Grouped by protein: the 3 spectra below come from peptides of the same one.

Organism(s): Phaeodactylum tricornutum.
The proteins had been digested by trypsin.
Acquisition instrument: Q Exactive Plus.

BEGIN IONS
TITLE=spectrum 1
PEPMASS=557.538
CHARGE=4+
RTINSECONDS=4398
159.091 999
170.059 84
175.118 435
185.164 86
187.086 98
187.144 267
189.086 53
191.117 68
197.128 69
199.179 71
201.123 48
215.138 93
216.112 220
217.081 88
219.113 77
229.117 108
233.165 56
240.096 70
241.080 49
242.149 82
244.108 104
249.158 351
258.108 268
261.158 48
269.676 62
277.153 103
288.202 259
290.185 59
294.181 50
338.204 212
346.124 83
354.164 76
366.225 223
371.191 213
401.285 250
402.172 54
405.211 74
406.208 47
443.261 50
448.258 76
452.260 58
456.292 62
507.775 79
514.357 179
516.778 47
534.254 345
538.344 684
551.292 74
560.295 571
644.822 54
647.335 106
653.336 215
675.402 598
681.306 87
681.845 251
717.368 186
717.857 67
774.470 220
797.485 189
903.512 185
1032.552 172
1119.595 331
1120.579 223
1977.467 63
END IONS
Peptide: YLQEIFAGWSEEVHHILR (secure)
Assigned peaks: 159.091 = imm. W; 175.118 = y1; 189.086 = int. SE-CO; 191.117 = int. FA-CO; 201.123 = int. EV-CO; 216.112 = int. GW-CO; 217.081 = int. SE; 219.113 = int. FA; 229.117 = int. EV; 233.165 = int. IF-CO; 240.096 = int. QE-H2O; 242.149 = int. LQ; 244.108 = int. GW; 249.158 = a2; 258.108 = int. QE; 261.158 = int. IF; 269.676 = y4++; 277.153 = b2; 288.202 = y2; 338.204 = y5++; 346.124 = int. SEE; 371.191 = int. LQE; 401.285 = y3; 402.172 = int. AGWS; 405.211 = b3; 452.260 = y7++; 507.775 = y8-H2O++; 516.778 = y8++; 534.254 = b4; 538.344 = y4; 551.292 = y9-H2O++; 560.295 = y9++; 644.822 = y10-NH3++; 647.335 = b5; 653.336 = y10++; 675.402 = y5; 681.845 = y11++; 717.368 = y12++; 774.470 = y6; 903.512 = y7; 1032.552 = y8; 1119.595 = y9

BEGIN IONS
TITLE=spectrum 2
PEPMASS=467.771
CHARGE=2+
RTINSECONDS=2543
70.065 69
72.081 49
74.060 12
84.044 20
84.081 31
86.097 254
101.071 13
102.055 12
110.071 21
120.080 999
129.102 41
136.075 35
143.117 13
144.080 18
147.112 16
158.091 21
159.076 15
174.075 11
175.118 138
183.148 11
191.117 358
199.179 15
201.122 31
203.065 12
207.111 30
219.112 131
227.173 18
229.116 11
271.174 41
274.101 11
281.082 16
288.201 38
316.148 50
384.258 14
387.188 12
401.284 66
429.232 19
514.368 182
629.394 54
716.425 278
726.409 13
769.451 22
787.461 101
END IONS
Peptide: FASDIIIR (secure)
Assigned peaks: 86.097 = imm. L/I; 120.080 = imm. F; 158.091 = y1-NH3; 159.076 = int. AS; 175.118 = y1; 191.117 = a2; 199.179 = int. II-CO; 201.122 = int. DI-CO; 203.065 = int. SD; 219.112 = b2; 227.173 = int. II; 229.116 = int. DI; 271.174 = y2-NH3; 274.101 = int. ASD; 288.201 = y2; 316.148 = int. SDI; 384.258 = y3-NH3; 387.188 = int. ASDI; 401.284 = y3; 429.232 = int. SDII; 514.368 = y4; 629.394 = y5; 716.425 = y6; 769.451 = y7-H2O; 787.461 = y7

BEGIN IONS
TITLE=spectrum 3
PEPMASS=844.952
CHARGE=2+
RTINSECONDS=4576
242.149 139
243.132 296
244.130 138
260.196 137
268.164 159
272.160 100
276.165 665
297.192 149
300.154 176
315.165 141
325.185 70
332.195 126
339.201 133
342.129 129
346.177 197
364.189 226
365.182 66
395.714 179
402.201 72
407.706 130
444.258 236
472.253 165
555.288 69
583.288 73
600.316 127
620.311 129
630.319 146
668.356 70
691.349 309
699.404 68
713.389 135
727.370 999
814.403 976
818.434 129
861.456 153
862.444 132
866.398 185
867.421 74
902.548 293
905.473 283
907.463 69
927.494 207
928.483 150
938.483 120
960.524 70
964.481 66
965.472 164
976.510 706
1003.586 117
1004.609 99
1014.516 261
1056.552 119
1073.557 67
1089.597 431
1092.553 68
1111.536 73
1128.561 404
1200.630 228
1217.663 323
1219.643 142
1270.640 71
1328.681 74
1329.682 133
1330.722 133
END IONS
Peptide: FGGPIQLASNAMEILK (probable)
Assigned peaks: 260.196 = y2; 268.164 = int. GPI; 272.160 = int. LAS; 325.185 = int. GGPI; 339.201 = int. PIQ; 444.258 = a5; 472.253 = b5; 583.288 = b6-NH3; 600.316 = b6; 713.389 = b7; 818.434 = y7; 905.473 = y8; 976.510 = y9; 1056.552 = b11; 1089.597 = y10; 1200.630 = y11-NH3; 1217.663 = y11; 1330.722 = y12

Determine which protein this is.
Zeaxanthin epoxidase (ZEP3, B7FUR7).

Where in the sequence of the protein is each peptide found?
FGGPIQLASNAMEILK (106-121), YLQEIFAGWSEEVHHILR (319-336), FASDIIIR (429-436).

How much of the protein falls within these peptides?
The coverage comes to 42 of 557 residues, or 8%.